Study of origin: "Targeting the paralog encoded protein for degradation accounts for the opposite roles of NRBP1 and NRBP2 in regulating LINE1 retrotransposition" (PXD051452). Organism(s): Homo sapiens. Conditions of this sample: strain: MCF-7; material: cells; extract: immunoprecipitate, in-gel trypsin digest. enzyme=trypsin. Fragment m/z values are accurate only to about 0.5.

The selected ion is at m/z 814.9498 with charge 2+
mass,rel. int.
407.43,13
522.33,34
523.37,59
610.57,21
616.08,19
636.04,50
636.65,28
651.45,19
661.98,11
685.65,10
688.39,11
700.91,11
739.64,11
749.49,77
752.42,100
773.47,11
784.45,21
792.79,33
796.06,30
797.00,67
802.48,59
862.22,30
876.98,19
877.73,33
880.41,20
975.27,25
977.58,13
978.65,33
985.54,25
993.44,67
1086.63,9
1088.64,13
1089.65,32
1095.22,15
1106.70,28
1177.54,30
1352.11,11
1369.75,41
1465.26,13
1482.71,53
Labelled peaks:
* 407.43 = y3 +M[Oxidation]LK
* 522.33 = y4 +D
* 651.45 = y5 +E
* 752.42 = y6 +T
* 880.41 = y7 +Q
* 993.44 = y8 +L
* 1106.70 = y9 +I
* 1177.54 = y10 +A
* 523.37 = b5
* 636.65 = b6 +I
* 749.49 = b7 +L
* 877.73 = b8 +Q
* 978.65 = b9 +T
* 1369.75 = b12 +EDM[Oxidation]
* 1482.71 = b13 +L
* 1088.64 = y9-H2O
* 700.91 = y12-H2O^2+
* 1089.65 = b10-H2O or y9-NH3
First choice: [Delta:H(2)C(2)]-ALLQAILQTEDM[Oxidation]LK
Posterior probability: 90%
Error: -0.3 ppm | Backbone bonds with an ion: 10 of 13 | Protein: Desmoplakin (DSP, P15924) | Position in protein: 772-785 | Species: Homo sapiens | Measured neutral mass: 1627.885 Da